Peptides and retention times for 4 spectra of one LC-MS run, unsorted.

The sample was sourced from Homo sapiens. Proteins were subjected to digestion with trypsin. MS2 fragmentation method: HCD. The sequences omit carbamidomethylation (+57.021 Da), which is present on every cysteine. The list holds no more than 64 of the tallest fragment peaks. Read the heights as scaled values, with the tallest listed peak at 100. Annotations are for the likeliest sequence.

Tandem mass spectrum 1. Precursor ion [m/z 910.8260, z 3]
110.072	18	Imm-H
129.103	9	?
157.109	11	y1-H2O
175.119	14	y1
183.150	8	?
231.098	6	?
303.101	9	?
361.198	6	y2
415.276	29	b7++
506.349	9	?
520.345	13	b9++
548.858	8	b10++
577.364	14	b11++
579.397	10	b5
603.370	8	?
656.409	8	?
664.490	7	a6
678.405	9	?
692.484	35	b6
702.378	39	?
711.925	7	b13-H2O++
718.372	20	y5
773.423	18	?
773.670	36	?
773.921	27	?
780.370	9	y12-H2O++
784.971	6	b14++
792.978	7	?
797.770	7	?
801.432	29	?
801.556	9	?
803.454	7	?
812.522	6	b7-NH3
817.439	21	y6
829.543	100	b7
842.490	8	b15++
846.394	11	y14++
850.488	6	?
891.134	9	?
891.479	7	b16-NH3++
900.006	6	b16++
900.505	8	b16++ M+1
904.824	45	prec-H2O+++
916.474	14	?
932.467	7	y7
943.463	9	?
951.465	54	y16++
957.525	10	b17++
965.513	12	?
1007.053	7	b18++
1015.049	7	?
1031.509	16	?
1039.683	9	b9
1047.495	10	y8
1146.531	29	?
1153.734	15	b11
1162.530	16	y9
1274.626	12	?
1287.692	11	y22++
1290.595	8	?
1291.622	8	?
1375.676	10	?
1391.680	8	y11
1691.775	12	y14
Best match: RPVLLLHPLGGWTKDDDVPLM(+15.99)WR
Probability: 0.85
Next best: RPVLLLHPLGGW(+15.99)TKDDDVPLMWR (confidence 0.10)
tR = 50.7 min

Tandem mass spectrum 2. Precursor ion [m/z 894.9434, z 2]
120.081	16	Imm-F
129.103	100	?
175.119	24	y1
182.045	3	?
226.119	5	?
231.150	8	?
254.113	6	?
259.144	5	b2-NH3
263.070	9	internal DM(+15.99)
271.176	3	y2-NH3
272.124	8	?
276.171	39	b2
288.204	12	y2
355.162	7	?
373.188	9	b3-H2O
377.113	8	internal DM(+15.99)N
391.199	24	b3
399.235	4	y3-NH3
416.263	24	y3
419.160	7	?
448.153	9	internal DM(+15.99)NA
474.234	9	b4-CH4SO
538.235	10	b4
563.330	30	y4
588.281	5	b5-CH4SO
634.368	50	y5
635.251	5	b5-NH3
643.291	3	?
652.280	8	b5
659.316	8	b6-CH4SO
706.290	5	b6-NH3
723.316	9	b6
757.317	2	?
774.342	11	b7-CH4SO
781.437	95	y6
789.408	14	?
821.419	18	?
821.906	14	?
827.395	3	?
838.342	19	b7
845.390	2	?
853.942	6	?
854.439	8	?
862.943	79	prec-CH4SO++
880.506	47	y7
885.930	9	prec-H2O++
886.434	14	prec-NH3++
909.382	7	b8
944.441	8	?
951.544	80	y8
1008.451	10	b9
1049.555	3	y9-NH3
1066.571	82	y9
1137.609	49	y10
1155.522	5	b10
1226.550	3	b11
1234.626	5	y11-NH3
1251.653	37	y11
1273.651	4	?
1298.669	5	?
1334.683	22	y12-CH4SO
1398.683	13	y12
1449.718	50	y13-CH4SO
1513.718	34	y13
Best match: FKDM(+15.99)NADAVFAFQLR
Probability: 0.99
tR = 46.4 min

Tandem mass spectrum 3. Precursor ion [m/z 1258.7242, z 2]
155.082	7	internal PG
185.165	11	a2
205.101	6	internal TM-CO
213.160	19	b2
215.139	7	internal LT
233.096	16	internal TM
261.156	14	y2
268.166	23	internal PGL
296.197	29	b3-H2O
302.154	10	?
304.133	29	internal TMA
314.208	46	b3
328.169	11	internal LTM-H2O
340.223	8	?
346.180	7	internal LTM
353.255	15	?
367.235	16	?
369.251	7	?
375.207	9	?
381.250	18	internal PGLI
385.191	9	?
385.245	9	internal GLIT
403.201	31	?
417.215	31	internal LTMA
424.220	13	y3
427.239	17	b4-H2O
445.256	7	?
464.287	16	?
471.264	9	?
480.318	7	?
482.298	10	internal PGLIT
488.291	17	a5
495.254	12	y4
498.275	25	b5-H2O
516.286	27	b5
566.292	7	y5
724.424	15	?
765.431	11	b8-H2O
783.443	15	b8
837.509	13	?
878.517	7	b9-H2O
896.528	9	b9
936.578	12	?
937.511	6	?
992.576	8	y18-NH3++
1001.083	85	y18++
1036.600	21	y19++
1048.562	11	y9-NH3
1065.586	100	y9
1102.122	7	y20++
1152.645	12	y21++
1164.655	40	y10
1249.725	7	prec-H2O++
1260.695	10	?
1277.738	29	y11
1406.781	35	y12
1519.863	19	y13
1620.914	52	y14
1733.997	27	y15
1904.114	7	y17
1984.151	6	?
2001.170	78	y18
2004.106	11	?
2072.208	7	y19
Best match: VLTMAPGLITLEIVPFRVAAYNK
Probability: 0.99
tR = 57.4 min

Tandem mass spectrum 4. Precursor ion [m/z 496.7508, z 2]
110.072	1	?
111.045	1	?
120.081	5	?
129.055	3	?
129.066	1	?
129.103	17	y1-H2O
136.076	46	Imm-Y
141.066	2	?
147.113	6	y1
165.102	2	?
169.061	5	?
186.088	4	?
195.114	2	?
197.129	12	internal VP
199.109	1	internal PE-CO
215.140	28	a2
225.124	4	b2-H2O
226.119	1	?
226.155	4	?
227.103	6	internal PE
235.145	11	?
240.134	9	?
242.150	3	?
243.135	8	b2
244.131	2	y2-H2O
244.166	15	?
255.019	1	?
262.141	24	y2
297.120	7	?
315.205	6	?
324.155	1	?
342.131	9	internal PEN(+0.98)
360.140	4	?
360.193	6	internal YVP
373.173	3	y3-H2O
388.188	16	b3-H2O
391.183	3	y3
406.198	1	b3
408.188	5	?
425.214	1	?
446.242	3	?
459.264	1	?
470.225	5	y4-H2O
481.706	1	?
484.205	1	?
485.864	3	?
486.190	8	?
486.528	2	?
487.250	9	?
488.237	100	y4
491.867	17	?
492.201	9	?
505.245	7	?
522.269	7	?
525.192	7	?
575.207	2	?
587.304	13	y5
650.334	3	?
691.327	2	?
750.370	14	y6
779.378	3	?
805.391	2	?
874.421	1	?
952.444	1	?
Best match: ELYVPEN(+0.98)K
Probability: 0.99
tR = 32.5 min